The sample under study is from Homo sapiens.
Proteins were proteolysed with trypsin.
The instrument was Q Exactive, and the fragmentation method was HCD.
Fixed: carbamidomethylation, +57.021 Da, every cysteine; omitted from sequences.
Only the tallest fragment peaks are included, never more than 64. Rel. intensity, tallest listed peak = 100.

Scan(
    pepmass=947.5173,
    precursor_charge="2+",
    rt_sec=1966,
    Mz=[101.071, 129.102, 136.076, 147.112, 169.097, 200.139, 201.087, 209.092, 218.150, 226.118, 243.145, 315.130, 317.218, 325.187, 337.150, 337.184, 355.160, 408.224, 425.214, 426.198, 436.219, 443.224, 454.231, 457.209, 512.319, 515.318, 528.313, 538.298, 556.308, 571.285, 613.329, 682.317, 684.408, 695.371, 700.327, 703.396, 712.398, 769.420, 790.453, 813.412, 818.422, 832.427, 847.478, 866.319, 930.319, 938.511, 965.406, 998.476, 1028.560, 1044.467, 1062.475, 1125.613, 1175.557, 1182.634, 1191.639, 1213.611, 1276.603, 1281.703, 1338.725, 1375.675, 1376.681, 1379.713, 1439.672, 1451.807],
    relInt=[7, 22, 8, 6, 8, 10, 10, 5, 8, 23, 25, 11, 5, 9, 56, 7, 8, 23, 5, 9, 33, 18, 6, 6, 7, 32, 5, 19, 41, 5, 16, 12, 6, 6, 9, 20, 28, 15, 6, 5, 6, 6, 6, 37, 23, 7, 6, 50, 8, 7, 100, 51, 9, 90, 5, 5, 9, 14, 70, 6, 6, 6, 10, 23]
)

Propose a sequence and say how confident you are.
AENKIGVGPPLDSTPTVAK (99%)

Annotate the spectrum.
y12 = 1182.634; y14 = 1338.725; y11 = 1125.613; b5 = 556.308; y5 = 515.318; b7 = 712.398; internal NK = 243.145; y15 = 1451.807; y1-H2O = 129.102; y7 = 703.396; b5-H2O = 538.298; b4 = 443.224; b6 = 613.329; b8 = 769.420; y13 = 1281.703; b3 = 315.130; y2-H2O = 200.139; b2 = 201.087; b4-NH3 = 426.198; y2 = 218.150; y10 = 1028.560; p-H2O^2 = 938.511; y8 = 818.422; y1 = 147.112; b14 = 1379.713; y17^2 = 847.478; b7-NH3 = 695.371; y16^2 = 790.453; b4-H2O = 425.214; a5 = 528.313; y3 = 317.218; b12 = 1191.639

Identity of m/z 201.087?
What appears at m/z 201.087 is b2, namely the first 2 residues (AE), charge 1+.

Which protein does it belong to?
Titin (TTN, Q8WZ42), residues 18607 to 18625.

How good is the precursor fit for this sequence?
m/z (calc) = 947.5176; error = -0.4 ppm.

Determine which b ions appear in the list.
b2, b3, b4, b5, b6, b7, b8, b12 and b14.